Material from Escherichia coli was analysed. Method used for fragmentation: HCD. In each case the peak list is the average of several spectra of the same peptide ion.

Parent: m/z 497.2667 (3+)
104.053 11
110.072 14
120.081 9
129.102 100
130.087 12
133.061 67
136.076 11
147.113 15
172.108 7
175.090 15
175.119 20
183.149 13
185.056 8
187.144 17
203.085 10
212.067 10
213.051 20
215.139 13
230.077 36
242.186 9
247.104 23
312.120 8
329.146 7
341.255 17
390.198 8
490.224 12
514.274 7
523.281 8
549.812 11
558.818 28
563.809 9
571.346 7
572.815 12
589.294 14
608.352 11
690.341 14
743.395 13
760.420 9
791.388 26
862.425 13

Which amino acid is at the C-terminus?
Asparagine (N)

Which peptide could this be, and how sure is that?
KIVTEGDKSSVVNN
Match confidence: 0.99
Close rivals: n/a

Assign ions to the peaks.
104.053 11 n/a
110.072 14 n/a
120.081 9 n/a
129.102 100 n/a
130.087 12 n/a
133.061 67 y1
136.076 11 n/a
147.113 15 n/a
172.108 7 n/a
175.090 15 n/a
175.119 20 n/a
183.149 13 n/a
185.056 8 n/a
187.144 17 n/a
203.085 10 n/a
212.067 10 n/a
213.051 20 n/a
215.139 13 n/a
230.077 36 y2-NH3
242.186 9 b2
247.104 23 y2
312.120 8 n/a
329.146 7 y3-NH3
341.255 17 b3
390.198 8 n/a
490.224 12 n/a
514.274 7 n/a
523.281 8 b10(2+)
549.812 11 n/a
558.818 28 n/a
563.809 9 b11-H2O(2+)
571.346 7 b5
572.815 12 b11(2+)
589.294 14 n/a
608.352 11 n/a
690.341 14 n/a
743.395 13 b7
760.420 9 n/a
791.388 26 n/a
862.425 13 y8

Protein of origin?
Stationary-phase-induced ribosome-associated protein (sra, P68191), residues 22 to 35.